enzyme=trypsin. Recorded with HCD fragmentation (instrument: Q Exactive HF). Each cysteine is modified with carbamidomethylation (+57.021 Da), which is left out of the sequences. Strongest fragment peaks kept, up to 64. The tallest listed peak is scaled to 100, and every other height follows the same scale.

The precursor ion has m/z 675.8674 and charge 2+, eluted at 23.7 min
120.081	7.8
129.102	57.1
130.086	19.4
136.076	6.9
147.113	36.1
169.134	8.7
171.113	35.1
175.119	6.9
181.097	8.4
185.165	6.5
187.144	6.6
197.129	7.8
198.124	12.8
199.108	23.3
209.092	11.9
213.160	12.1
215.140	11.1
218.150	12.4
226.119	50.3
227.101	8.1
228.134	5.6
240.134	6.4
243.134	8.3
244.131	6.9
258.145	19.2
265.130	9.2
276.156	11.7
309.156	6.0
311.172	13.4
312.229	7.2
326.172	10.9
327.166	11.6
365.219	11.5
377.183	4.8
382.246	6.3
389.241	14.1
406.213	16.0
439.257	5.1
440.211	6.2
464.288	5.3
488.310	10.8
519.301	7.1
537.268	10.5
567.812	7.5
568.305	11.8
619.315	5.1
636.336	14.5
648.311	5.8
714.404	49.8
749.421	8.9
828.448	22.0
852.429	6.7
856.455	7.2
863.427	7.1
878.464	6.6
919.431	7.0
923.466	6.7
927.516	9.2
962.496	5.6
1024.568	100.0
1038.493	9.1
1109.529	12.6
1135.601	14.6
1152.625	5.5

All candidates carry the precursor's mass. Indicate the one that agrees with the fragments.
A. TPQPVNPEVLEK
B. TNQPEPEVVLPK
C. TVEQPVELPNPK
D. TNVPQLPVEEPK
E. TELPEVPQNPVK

A fits best.

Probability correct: 0.99
Matched peaks: y_1-H2O+ 129.102, y_1-NH3+ 130.086, y_1+ 147.113, internal PV-CO 169.134, a_2+ 171.113, b_2-H2O+ 181.097, internal VL-CO 185.165, internal PV 197.129, internal PQ-CO 198.124, b_2+ 199.108, internal PE-H2O 209.092, internal VL 213.160, internal LE-CO 215.140, internal PQ 226.119, internal PE 227.101, internal LE 243.134, y_2-H2O+ 258.145, y_2+ 276.156, b_3-H2O+ 309.156, internal PVN 311.172, internal PEV 326.172, b_3+ 327.166, y_3+ 389.241, b_4-H2O+ 406.213, internal PEVL 439.257, internal VNPE 440.211, y_4+ 488.310, internal PVNPE 537.268, y_10-H2O++ 567.812, y_10-NH3++ 568.305, b_6-H2O+ 619.315, internal PVNPEV 636.336, y_6+ 714.404, y_7+ 828.448, b_8+ 863.427, y_8+ 927.516, b_9+ 962.496, y_9+ 1024.568, y_10-NH3+ 1135.601, y_10+ 1152.625